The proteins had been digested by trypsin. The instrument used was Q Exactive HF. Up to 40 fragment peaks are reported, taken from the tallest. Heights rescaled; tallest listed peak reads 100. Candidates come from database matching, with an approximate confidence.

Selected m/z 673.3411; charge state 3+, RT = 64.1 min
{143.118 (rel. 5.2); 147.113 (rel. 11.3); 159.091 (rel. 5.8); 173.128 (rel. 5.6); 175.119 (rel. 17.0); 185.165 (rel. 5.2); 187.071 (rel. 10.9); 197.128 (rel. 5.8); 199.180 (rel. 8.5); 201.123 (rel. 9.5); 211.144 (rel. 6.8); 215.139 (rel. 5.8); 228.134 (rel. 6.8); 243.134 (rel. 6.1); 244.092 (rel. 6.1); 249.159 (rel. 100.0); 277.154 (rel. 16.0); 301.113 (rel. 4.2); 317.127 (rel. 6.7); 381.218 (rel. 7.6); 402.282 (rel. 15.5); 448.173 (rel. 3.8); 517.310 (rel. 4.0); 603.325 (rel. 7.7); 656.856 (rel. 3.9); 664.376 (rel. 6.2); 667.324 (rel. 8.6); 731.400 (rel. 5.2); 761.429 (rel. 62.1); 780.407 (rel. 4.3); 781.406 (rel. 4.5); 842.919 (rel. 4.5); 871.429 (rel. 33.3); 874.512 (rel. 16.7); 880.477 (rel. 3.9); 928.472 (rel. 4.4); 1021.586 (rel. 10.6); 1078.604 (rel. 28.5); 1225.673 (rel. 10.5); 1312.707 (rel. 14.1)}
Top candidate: YIGGGEESFGFLPFDKVR (0.99)
Molecular formula: C95H136N22O27; Theoretical neutral mass: 2016.9945 Da; Mass error: +3.4 ppm; Bonds covered: 12 of 17; Observed mass: 2017.001 Da
Peak labels:
249.159 → a2
761.429 → y6
871.429 → y16(2+)
1078.604 → y9
175.119 → y1
874.512 → y7
277.154 → b2
402.282 → y3
1312.707 → y11
187.071 → int(GE)
1021.586 → y8
1225.673 → y10
381.218 → y6(2+)
228.134 → int(IGG)
211.144 → int(LP)
664.376 → y5
244.092 → int(GGE)
842.919 → y15(2+)
301.113 → int(GGGE)
517.310 → y4
656.856 → y11(2+)